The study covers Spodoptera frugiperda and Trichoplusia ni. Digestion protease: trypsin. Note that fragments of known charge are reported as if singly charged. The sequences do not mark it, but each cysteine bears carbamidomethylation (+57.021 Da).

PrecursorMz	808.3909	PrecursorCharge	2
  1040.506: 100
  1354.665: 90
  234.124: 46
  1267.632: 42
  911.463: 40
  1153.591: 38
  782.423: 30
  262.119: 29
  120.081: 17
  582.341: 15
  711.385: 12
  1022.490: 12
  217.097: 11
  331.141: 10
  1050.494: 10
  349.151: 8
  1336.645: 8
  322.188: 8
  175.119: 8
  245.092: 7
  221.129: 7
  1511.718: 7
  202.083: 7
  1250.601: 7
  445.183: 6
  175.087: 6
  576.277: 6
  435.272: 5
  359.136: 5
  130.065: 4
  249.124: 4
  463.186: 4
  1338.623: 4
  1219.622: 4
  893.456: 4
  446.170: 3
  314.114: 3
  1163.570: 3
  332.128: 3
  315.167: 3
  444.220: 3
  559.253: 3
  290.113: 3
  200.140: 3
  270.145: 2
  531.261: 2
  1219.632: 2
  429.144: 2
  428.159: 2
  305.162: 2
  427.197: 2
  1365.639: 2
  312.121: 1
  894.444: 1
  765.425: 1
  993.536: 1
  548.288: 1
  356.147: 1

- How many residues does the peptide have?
  13 residues.

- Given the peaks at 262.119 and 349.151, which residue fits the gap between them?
  Observed 87.032, residue mass 87.032, matched to serine (S).

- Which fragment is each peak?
  immonium F 120.081, y1+ 175.119, int. SN 202.083, a2+ 234.124, b2-NH3+ 245.092, b2+ 262.119, y2-NH3+ 305.162, int. SNI 315.167, y2+ 322.188, b3-H2O+ 331.141, b3-NH3+ 332.128, b3+ 349.151, y3+ 435.272, b4-H2O+ 445.183, b4-NH3+ 446.170, b5-NH3+ 559.253, b5+ 576.277, y4+ 582.341, y5+ 711.385, y6+ 782.423, y7-H2O+ 893.456, y7-NH3+ 894.444, y7+ 911.463, y8-H2O+ 1022.490, y8+ 1040.506, y9+ 1153.591, y10-NH3+ 1250.601, y10+ 1267.632, y11-H2O+ 1336.645, y11+ 1354.665

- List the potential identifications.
  NFSNIEEAEFLFR
Certainty: near certain, 99%

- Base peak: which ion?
  m/z 1040.506 is labelled y8+, which refers to the last 8 residues (EEAEFLFR), charge 1+.

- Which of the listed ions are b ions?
  b2, b3 and b5.

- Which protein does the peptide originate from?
  RNA-binding protein RO60 (LOC118262329, A0A9R0CU51, Spodoptera frugiperda), residues 494 to 506 (other genes whose proteins hold it: 1).

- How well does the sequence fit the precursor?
  The calculated m/z equals 808.3912; accordingly, the error equals -0.4 ppm.